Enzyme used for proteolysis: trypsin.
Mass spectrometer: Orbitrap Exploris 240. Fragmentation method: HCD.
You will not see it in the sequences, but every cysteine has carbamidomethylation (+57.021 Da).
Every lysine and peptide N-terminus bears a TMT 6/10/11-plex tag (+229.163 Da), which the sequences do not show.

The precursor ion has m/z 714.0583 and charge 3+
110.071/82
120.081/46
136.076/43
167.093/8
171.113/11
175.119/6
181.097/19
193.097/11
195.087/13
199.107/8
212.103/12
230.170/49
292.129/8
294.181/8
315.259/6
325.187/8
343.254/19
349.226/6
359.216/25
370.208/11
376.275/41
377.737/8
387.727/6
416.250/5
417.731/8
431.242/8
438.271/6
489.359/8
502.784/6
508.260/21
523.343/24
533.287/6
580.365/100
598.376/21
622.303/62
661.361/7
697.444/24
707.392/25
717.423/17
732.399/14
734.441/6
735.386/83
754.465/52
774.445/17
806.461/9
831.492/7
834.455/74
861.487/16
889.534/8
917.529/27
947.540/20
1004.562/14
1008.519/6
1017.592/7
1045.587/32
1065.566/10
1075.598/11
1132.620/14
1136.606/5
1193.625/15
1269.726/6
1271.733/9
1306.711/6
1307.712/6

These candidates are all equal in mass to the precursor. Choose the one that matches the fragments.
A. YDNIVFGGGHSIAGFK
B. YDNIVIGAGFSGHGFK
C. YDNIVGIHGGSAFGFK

The peptide is YDNIVIGAGFSGHGFK (B). b and y ions that find a matching peak: 9 for A, 21 for B and 10 for C.

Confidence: 99%
Fragment matches: 110.071: immonium H, 120.081: immonium F, 136.076: immonium Y, 167.093: internal GH-CO, 171.113: internal IG, 195.087: internal GH, 230.170: tag ion, 292.129: internal GFS, 359.216: y4 2+, 376.275: y1, 387.727: y5 2+, 431.242: y6 2+, 508.260: b2, 523.343: y2, 533.287: y8 2+, 580.365: y3, 622.303: b3, 707.392: a4, 717.423: y4, 735.386: b4, 774.445: y5, 806.461: a5, 834.455: b5, 947.540: b6, 1004.562: b7, 1065.566: y8, 1075.598: b8, 1132.620: b9, 1136.606: y9, 1193.625: y10, 1306.711: y11, 1307.712: y11 M+1